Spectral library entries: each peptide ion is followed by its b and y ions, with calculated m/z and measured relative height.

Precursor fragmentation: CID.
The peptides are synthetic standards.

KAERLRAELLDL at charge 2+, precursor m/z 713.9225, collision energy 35
477.7776(6.0) "b8^2"
485.2831(1.0) "b4"
534.3196(2.0) "b9^2"
549.8351(4.0) "y9^2"
590.8617(4.0) "b10^2"
598.3671(1.0) "b5"
648.3751(100.0) "b11^2"
649.8750(3.0) "y11^2"
754.4683(1.0) "b6"
942.5618(1.0) "y8"

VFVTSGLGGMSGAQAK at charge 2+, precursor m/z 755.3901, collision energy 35
218.1499(2.0) "y2"
247.1441(7.0) "b2"
346.2125(12.0) "b3"
417.2456(7.0) "y4"
447.2602(5.0) "b4"
474.2671(23.0) "y5"
488.7477(2.0) "y11^2"
532.2637(4.0) "y12^2"
534.2922(4.0) "b5"
561.2991(29.0) "y6"
591.3137(7.0) "b6"
632.3217(32.0) "y14^2"
692.3396(13.0) "y7"
704.3978(36.0) "b7"
705.8559(14.0) "y15^2"
749.3610(20.0) "y8"
761.4192(2.0) "b8"
806.3825(100.0) "y9"
818.4407(6.0) "b9"
919.4666(18.0) "y10"
949.4811(15.0) "b10"
976.4880(38.0) "y11"
1036.5132(12.0) "b11"
1063.5200(29.0) "y12"
1093.5347(4.0) "b12"
1164.5718(40.0) "b13"
1263.6361(12.0) "y14"
1292.6304(11.0) "b14"
1363.6675(12.0) "b15"

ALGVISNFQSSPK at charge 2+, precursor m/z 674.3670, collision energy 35
242.1499(10.0) "b3"
244.1656(7.0) "y2"
331.1976(10.0) "y3"
341.2183(35.0) "b4"
418.2296(10.0) "y4"
454.3024(20.0) "b5"
504.2614(8.0) "y9^2"
541.3344(6.0) "b6"
546.2882(7.0) "y5"
553.7957(3.0) "y10^2"
582.3064(15.0) "y11^2"
638.8484(5.0) "y12^2"
655.3774(2.0) "b7"
693.3566(11.0) "y6"
802.4457(2.0) "b8"
807.3995(24.0) "y7"
894.4316(100.0) "y8"
930.5043(6.0) "b9"
1007.5156(98.0) "y9"
1017.5364(6.0) "b10"
1104.5684(6.0) "b11"
1106.5841(3.0) "y10"
1163.6055(12.0) "y11"

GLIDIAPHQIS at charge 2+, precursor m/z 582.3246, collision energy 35
171.1128(2.0) "b2"
219.1339(1.0) "y2"
284.1969(9.0) "b3"
347.1925(4.0) "y3"
383.2163(2.0) "y7^2"
399.2238(24.0) "b4"
473.2613(13.0) "b9^2"
484.2514(20.0) "y4"
497.2718(33.0) "y9^2"
512.3079(67.0) "b5"
529.8033(100.0) "b10^2"
553.8138(50.0) "y10^2"
652.3413(97.0) "y6"
680.3978(3.0) "b7"
765.4254(17.0) "y7"
817.4567(2.0) "b8"
880.4523(34.0) "y8"
945.5153(11.0) "b9"
993.5364(5.0) "y9"
1058.5994(2.0) "b10"

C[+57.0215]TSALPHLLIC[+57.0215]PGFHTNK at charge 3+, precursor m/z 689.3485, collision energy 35
261.1557(3.0) "y2"
262.0856(6.0) "b2"
349.1176(2.0) "b3"
352.1797(1.0) "y6^2"
362.2034(3.0) "y3"
384.1789(7.0) "b7^2"
400.7061(7.0) "y7^2"
420.1548(2.0) "b4"
440.7209(5.0) "b8^2"
480.7214(4.0) "y8^2"
497.2629(7.0) "b9^2"
499.2623(3.0) "y4"
533.2388(5.0) "b5"
537.2635(3.0) "y9^2"
553.8050(8.0) "b10^2"
593.8055(2.0) "y10^2"
630.2916(3.0) "b6"
633.8203(7.0) "b11^2"
646.3307(10.0) "y5"
650.3475(5.0) "y11^2"
682.3467(4.0) "b12^2"
703.3522(3.0) "y6"
710.8574(1.0) "b13^2"
718.8770(3.0) "y12^2"
767.3505(50.0) "b7"
784.3916(2.0) "b14^2"
800.4050(29.0) "y7"
823.9454(17.0) "y14^2"
852.9211(2.0) "b15^2"
859.4640(15.0) "y15^2"
880.4346(3.0) "b8"
903.4449(100.0) "b16^2"
953.5038(8.0) "y17^2"
960.4356(22.0) "y8"
993.5186(5.0) "b9"
1073.5197(8.0) "y9"
1106.6027(7.0) "b10"
1186.6038(6.0) "y10"
1266.6333(3.0) "b11"